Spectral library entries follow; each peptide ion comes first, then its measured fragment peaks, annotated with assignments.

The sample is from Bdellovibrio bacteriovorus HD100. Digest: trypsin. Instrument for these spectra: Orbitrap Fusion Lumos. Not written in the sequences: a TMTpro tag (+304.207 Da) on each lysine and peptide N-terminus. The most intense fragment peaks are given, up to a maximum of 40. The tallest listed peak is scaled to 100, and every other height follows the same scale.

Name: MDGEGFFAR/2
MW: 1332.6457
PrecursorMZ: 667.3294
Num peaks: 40
226.811 4
226.828 9
229.129 6 y2-NH3
230.171 3
305.214 5 cleaved tag
352.166 3 internal-GFF
359.028 4
376.198 9 y3-NH3
393.224 4 y3
408.261 2 a1
436.255 6 b1
540.294 3 y4
551.282 14 b2
580.287 2 y5-NH3
597.313 33 y5
608.303 3 b3
737.344 8 b4
766.350 4 y7-NH3
783.377 99 y7
794.367 23 b5
881.372 4 y8-NH3
898.405 9 y8
913.439 8 a6
919.515 6
920.014 7
922.021 3
923.022 4
941.436 21 b6
1029.445 3
1060.510 3 a7
1088.506 6 b7
1155.492 22
1161.511 12
1172.515 100
1177.534 33
1178.534 40
1200.509 5
1201.510 5
1205.519 2
1207.529 5
Probability: 99%